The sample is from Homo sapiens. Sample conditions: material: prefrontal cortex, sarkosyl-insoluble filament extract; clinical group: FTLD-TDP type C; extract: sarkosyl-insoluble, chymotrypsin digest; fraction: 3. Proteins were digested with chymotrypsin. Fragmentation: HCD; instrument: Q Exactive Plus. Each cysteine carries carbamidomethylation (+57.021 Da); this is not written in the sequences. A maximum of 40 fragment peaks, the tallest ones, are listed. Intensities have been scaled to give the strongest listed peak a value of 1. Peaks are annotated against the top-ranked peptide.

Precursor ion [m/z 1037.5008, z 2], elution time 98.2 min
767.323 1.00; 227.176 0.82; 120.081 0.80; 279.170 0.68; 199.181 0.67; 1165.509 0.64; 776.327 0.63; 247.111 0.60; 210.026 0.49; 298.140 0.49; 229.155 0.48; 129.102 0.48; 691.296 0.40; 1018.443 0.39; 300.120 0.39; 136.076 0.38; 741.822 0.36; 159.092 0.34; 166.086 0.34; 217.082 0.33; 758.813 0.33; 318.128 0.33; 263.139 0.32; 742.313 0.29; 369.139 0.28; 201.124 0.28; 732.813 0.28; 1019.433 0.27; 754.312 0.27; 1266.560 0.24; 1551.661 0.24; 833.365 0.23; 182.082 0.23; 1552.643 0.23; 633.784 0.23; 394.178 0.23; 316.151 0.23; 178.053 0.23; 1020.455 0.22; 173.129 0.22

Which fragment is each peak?
- 166.086: y1
- 279.170: y2
- 316.151: b3
- 1018.443: b8
- 1165.509: b9
- 1266.560: b10
- 633.784: b10 2+
- 691.296: b11 2+
- 741.822: b12 2+
- 298.140: b3-H2O
- 732.813: b12-H2O 2+
- 1551.661: b13-H2O
- 1552.643: b13-NH3
- 776.327: b13-H2O 2+
- 833.365: b14-NH3 2+
- 173.129: internal SI-CO
- 199.181: internal II-CO
- 201.124: internal SI
- 217.082: internal TD
- 227.176: internal II
- 300.120: internal TDT-H2O
- 318.128: internal TDT
- 120.081: imm F
- 159.092: imm W

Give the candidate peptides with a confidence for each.
- DSICNNKWFTDTSIILF [0.99]

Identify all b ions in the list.
b3, b8, b9, b10, b11 and b12.